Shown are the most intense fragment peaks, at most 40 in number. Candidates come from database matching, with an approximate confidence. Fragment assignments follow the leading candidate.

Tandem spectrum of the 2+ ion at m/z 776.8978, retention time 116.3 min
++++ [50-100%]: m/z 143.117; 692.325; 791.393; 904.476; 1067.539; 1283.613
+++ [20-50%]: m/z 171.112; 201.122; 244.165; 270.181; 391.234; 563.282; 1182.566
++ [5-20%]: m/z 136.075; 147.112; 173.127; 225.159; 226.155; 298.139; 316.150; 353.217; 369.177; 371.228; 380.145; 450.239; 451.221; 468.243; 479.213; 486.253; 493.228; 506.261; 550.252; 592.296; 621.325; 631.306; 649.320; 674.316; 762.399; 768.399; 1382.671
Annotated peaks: 147.112 -> y1, 244.165 -> y2, 391.234 -> y3, 506.261 -> y4, 563.282 -> y5, 692.325 -> y6, 791.393 -> y7, 904.476 -> y8, 1067.539 -> y9, 1182.566 -> y10, 1283.613 -> y11, 1382.671 -> y12, 171.112 -> b2, 270.181 -> b3, 371.228 -> b4, 486.253 -> b5, 649.320 -> b6, 762.399 -> b7, 226.155 -> y2-H2O, 674.316 -> y6-H2O, 353.217 -> b4-H2O, 468.243 -> b5-H2O, 631.306 -> b6-H2O, 143.117 -> a2, 621.325 -> a6, 173.127 -> int(VT-CO), 201.122 -> int(VT), 298.139 -> int(VTD-H2O), 316.150 -> int(VTD), 380.145 -> int(TDY), 479.213 -> int(VTDY), 493.228 -> int(TDYI), 136.075 -> imm. Y
Candidates, best first:
* GIVTDYIVEGDFPK - confident, 99%
PTMs: none
Molecular formula: C72H109N15O23
Theoretical neutral mass: 1551.7821 Da
Matched intensity: 94%
Backbone bonds with an ion: 12 of 13
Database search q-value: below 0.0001
Order not fixed by the main ion series: G1-I2

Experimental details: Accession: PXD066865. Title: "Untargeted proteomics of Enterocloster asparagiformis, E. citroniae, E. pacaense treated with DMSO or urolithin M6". Experimental condition: material: cell lysate; treatment: vehicle (DMSO); time: 4 h. The peptides result from digestion with trypsin. Run on Orbitrap Fusion.